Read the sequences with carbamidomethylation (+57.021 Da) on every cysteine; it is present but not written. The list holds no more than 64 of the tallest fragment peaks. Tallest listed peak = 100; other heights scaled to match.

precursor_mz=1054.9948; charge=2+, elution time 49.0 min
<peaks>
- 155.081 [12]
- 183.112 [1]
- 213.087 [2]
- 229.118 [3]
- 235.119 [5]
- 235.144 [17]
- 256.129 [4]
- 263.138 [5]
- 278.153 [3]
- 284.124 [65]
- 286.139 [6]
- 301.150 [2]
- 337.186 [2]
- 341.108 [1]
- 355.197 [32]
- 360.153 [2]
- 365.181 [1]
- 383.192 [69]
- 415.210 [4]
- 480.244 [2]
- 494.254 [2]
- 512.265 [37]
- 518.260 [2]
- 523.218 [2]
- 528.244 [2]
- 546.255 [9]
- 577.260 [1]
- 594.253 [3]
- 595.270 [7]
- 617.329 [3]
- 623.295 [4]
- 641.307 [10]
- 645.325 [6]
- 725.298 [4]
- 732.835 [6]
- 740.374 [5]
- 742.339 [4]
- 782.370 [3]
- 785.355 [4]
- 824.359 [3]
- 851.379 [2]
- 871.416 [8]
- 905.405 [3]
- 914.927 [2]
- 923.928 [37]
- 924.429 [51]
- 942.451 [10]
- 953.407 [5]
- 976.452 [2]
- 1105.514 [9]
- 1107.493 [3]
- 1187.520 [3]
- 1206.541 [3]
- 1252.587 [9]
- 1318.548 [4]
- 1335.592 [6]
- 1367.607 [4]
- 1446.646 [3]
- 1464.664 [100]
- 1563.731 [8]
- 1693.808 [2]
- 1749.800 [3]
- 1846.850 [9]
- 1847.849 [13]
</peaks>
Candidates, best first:
* YVPGEVPDFYAMVEPHMK, 99%
Modified residues: none
Error: +0.2 ppm
Measured neutral mass: 2107.975 Da
Order taken from the database: Y1-V2, G4-E5, M17-K18
Matched peaks: y2 = 278.153 | y3 = 415.210 | y4 = 512.265 | y5 = 641.307 | y6 = 740.374 | y7 = 871.416 | y8 = 942.451 | y9 = 1105.514 | y10 = 1252.587 | y11 = 1367.607 | y12 = 1464.664 | y12++ = 732.835 | y13 = 1563.731 | y13++ = 782.370 | y15 = 1749.800 | y16 = 1846.850 | y16++ = 923.928 | b2 = 263.138 | b5 = 546.255 | b6 = 645.325 | y4-H2O = 494.254 | y5-H2O = 623.295 | y12-H2O = 1446.646 | y16-H2O++ = 914.927 | b5-H2O = 528.244 | a2 = 235.144 | a5 = 518.260 | a6 = 617.329 | int(PG) = 155.081 | int(PD) = 213.087 | int(EV) = 229.118 | int(PH) = 235.119 | int(PGE) = 284.124 | int(GEV) = 286.139 | int(PDF) = 360.153 | int(VPGE) = 383.192 | int(PGEVP) = 480.244 | int(PDFY) = 523.218 | int(PDFYA) = 594.253 | int(PGEVPD) = 595.270 | int(PDFYAM) = 725.298 | y16++ 13C = 924.429 | y16 13C = 1847.849

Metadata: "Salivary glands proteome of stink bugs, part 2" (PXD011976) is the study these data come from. Material from Nezara viridula was analysed. Sample details: material: salivary glands; sex and stage: mature female; extract: soluble protein extract, trypsin digest. The peptides come from proteins digested with trypsin. Instrument = Q Exactive Plus.